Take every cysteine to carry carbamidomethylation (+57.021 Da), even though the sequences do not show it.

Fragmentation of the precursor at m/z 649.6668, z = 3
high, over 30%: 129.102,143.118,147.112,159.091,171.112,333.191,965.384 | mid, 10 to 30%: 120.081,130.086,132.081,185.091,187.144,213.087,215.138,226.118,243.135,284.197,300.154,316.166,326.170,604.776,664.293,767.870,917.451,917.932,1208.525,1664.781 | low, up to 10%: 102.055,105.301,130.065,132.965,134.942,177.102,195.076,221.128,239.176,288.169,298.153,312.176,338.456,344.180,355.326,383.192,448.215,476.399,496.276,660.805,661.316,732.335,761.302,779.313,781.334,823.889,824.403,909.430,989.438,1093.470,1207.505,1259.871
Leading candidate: IGLETLLNKWDSEDWK
Confidence: 99%
Formula: C89H135N21O28
Precursor mass error: +0.0 ppm
Explained intensity: 66%
Bonds covered: 11 of 15
Protein match: Fatty acid synthase subunit alpha (DASC09_027220, A0AAV5QKT0)
Position in protein: 979-994
Observed mass: 1945.979 Da
Annotated peaks: 333.19 -> y2; 171.11 -> b2; 159.09 -> imm. W; 143.12 -> a2; 129.10 -> y1-H2O; 147.11 -> y1; 965.38 -> y7; 215.14 -> internal-TL; 917.45 -> y15++; 664.29 -> y5; 767.87 -> y12++; 130.09 -> y1-NH3; 316.17 -> y2-NH3; 326.17 -> internal-LET-H2O; 284.20 -> b3; 187.14 -> internal-TL-CO; 300.15 -> internal-GLE; 344.18 -> internal-LET; 496.28 -> b5-H2O; 779.31 -> y6; 823.89 -> y13-NH3++; 761.30 -> y6-H2O; 660.81 -> y10++; 102.06 -> imm. E; 448.22 -> y3

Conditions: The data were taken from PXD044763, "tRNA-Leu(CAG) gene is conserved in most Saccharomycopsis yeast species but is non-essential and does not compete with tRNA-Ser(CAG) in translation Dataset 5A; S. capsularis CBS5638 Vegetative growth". Material from Saccharomycopsis capsularis was analysed. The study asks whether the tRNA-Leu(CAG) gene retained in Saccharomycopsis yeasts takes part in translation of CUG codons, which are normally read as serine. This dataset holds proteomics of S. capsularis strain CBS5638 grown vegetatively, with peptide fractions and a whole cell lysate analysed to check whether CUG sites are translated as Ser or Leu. Experimental condition: strain: CBS5638; material: cells; time: 3 days (vegetative growth); medium: YPD agar. The digest was prepared with trypsin. The peptides were measured on Q Exactive. Peaks come from MaxQuant's processed lists, in which most multiply charged fragments are given as 1+.